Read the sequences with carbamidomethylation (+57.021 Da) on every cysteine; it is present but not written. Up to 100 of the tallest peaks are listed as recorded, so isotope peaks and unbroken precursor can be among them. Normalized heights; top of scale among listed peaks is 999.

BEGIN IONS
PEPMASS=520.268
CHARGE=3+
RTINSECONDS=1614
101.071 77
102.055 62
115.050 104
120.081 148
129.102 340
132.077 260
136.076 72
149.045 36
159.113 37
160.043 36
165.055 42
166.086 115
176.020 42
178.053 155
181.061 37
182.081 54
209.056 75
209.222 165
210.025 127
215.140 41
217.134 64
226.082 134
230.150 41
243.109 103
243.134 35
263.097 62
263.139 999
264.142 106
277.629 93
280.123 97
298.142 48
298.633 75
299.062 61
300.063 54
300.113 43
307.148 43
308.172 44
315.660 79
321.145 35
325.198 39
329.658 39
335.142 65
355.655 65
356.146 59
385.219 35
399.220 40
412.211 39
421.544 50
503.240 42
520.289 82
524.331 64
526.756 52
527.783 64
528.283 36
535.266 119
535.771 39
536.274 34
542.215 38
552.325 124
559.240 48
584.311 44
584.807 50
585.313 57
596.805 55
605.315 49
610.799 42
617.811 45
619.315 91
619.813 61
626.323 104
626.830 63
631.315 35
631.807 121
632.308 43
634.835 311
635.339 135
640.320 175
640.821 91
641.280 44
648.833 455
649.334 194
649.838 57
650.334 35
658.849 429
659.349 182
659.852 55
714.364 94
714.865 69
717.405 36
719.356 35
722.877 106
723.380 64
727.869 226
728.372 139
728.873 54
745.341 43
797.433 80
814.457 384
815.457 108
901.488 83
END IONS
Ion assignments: 166.086 y(1)+ +F, 263.139 y(2)+ +P, 717.405 y(6)+, 814.457 y(7)+ +P, 901.488 y(8)+ +S, 658.849 y(11)++ +CRV, 722.877 y(12)++ +Q, 243.109 b(2)+ +NQ, 559.240 b(4)+ +CR, 280.123 b(4)++, 329.658 b(5)++ +V, 745.341 b(6)+ +S, 535.266 b(9)++ +PAR, 584.807 b(10)++ +V, 648.833 b(11)++ +Q, 797.433 y(7)-NH3+, 399.220 y(7)-NH3++, 714.364 y(12)-NH3++, 226.082 b(2)-NH3+, 542.215 b(4)-NH3+, 641.280 b(5)-NH3+, 321.145 b(5)-NH3++, 526.756 b(9)-NH3++, 640.320 b(11)-NH3++, 325.198 internal-PAR, 503.240 internal-CRVS, 552.325 internal-PARVQ, 101.071 imm(Q), 120.081 imm(F), 264.142 y(2)+ M+1, 535.771 b(9)++ M+1, 536.274 b(9)++ M+2, 585.313 b(10)++ M+1, 640.821 b(11)-NH3++ M+1, 649.334 b(11)++ M+1, 649.838 b(11)++ M+2, 650.334 b(11)++ M+3, 659.349 y(11)++ M+1, 659.852 y(11)++ M+2, 714.865 y(12)-NH3++ M+1, 723.380 y(12)++ M+1, 815.457 y(7)+ M+1
Assignment: NQCRVSPARVQPF
Conf.: confident
Modified residues: only the fixed ones
Share of listed intensity explained: 53%
Precursor neutral mass: 1557.782 Da
Residues whose order the peaks leave open: C3-R4, A8-R9

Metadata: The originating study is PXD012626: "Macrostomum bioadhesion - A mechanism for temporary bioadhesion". The sample originates from Macrostomum lignano. Experimental condition: strain: DV1; material: adhesive footprints. Enzyme: chymotrypsin. The fragmentation method was HCD, and the measurements were made on Q Exactive.